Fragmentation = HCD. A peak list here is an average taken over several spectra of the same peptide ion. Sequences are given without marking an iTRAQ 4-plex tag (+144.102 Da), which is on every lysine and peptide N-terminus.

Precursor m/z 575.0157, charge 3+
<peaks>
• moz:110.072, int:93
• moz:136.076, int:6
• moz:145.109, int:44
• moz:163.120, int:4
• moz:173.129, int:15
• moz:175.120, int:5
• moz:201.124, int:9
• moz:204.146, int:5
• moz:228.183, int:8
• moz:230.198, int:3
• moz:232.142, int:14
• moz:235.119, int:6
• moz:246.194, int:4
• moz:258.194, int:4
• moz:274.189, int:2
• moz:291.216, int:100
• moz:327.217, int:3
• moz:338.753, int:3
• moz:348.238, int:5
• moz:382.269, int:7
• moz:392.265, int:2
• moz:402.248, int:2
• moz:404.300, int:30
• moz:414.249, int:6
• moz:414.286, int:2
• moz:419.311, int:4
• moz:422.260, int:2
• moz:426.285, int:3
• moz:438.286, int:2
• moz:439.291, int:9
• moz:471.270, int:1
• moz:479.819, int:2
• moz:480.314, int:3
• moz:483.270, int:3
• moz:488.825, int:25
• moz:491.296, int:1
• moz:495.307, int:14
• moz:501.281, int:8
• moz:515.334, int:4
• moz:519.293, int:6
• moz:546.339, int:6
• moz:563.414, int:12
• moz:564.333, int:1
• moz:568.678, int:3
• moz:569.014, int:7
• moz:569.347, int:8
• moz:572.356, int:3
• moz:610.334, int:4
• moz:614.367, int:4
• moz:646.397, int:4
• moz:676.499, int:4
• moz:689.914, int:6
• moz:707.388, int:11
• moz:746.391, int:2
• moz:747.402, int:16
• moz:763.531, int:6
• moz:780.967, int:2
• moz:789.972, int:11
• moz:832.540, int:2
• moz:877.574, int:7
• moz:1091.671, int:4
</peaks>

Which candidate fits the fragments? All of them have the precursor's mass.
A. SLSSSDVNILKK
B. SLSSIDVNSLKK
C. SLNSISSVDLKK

SLSSIDVNSLKK, listed as B. b and y ion matches: 8 for A, 16 for B and 7 for C.

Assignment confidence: very strong, 99%
Assignments:
- y1, 291.216
- whole tag, 145.109
- y6++, 488.825
- b6, 747.402
- int(LS-CO), 173.129
- b1, 232.142
- y2, 563.414
- int(LS), 201.124
- y5++, 439.291
- prec-NH3+++, 569.347
- b4-H2O, 501.281
- y4++, 382.269
- y5, 877.574
- prec-H2O+++, 569.014
- y4, 763.531
- b4, 519.293
- y10++, 689.914
- y7++, 546.339
- b3-H2O, 414.249
- a1, 204.146
- y9++, 646.397
- y3, 676.499
- b5-H2O, 614.367
- y7, 1091.671
- y6-NH3++, 480.314
- b2-H2O, 327.217
- y3++, 338.753
- y6-H2O++, 479.819
- y1-NH3, 274.189
- a4, 491.296